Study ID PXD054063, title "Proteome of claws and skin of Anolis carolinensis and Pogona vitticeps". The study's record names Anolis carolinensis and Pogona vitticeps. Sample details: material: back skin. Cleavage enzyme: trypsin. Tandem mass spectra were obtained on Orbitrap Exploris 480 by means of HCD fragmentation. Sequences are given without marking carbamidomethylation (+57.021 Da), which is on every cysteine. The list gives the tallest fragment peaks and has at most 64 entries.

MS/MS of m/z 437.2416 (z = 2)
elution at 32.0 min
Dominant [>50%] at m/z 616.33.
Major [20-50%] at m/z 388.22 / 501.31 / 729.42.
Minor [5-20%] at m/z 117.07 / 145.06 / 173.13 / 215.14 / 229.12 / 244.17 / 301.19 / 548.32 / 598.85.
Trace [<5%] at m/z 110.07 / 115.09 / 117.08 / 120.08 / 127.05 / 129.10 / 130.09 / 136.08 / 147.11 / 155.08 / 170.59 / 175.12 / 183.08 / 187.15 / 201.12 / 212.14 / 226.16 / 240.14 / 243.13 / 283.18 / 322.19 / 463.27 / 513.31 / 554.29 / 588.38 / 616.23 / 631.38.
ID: GSIDISGPK 0.99
PTMs: none | Elemental formula: C37H64N10O14 | Monoisotopic mass: 872.4603 Da | Error: +9.5 ppm | Share of listed intensity explained: 79% | Observed mass: 872.469 Da
Matched peaks: y1 = 147.11, y2 = 244.17, y3 = 301.19, y4 = 388.22, y5 = 501.31, y6 = 616.33, y7 = 729.42, b2 = 145.06, y1-H2O = 129.10, y1-NH3 = 130.09, y2-H2O = 226.16, y3-H2O = 283.18, b2-H2O = 127.05, b3-H2O = 240.14, a2 = 117.07, int. GP = 155.08, int. SI-CO = 173.13, int. SI = 201.12, int. ID = 229.12